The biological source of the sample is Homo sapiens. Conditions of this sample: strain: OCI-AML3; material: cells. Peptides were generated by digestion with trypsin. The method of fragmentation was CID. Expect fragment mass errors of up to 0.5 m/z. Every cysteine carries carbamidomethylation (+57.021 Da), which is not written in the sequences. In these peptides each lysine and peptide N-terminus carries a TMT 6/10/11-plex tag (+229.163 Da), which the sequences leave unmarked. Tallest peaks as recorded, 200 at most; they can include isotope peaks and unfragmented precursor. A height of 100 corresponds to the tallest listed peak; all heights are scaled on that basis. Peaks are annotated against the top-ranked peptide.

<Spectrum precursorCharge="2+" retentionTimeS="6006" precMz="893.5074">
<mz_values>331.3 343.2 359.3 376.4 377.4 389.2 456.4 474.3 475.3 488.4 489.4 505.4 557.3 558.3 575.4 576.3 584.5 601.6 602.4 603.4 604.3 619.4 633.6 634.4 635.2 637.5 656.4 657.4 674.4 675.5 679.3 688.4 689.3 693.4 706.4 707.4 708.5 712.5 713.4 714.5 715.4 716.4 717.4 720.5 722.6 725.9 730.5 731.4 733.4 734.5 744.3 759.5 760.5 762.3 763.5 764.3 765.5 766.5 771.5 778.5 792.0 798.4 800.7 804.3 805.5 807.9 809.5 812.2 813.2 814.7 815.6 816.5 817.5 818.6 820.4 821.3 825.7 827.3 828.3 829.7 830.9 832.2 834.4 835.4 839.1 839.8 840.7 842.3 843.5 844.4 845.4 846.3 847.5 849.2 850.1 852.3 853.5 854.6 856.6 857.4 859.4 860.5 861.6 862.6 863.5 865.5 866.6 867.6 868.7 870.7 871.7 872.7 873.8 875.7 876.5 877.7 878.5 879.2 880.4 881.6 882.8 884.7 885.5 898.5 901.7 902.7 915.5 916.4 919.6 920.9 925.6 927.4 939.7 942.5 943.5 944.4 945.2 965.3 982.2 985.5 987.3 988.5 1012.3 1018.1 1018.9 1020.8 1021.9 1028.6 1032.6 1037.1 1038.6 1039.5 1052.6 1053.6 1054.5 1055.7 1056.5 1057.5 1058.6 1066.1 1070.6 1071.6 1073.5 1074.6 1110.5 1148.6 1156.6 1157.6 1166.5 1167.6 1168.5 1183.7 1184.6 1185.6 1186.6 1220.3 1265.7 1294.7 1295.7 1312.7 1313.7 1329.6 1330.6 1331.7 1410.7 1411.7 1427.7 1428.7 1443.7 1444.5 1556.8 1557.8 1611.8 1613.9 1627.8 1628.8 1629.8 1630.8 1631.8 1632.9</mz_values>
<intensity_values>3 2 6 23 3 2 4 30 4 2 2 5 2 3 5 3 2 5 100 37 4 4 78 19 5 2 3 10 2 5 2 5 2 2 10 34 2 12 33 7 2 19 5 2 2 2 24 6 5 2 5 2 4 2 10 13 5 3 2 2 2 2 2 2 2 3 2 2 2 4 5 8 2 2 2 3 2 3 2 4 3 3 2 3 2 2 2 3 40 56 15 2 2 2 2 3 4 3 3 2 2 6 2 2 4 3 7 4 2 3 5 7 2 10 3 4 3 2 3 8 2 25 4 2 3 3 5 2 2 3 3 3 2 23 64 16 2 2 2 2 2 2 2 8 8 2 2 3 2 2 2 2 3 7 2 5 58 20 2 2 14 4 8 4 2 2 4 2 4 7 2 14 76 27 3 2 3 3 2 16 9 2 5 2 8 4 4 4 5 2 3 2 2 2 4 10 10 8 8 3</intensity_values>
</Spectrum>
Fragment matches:
y1	376.4
y2	505.4
y3	602.4
y4	730.5
y5	843.5
y6	942.5
y7	1070.6
y8	1183.7
y9	1312.7
y10	1427.7
b2	474.3
b4	716.4
b5	844.4
b6	943.5
b7	1056.5
b8	1184.6
b10	1410.7
y4-H2O	712.5
y4-NH3	713.4
y7-H2O	1052.6
y7-NH3	1053.6
b7-H2O	1038.6
b7-NH3	1039.5
b8-NH3	1167.6
a4	688.4
p-H2O^2	884.7
y1+i	377.4
b2+i	475.3
b4+i	717.4
y4+i	731.4
b5+i	845.4
b6+i	944.4
y7-NH3+i	1054.5
b7+i	1057.5
y7+i	1071.6
b8-NH3+i	1168.5
b8+i	1185.6
y9+i	1313.7
b10+i	1411.7
y10+i	1428.7
Peptide: EDELQVIQPEK (0.99)
Modifications: only the fixed ones; Calculated mass: 1784.9926 Da; Precursor mass error: +4.3 ppm; Intensity explained: 53%; Bond coverage: 10 of 10; Protein's organism: Homo sapiens; Measured neutral mass: 1785.000 Da; Residues the ladder does not order: none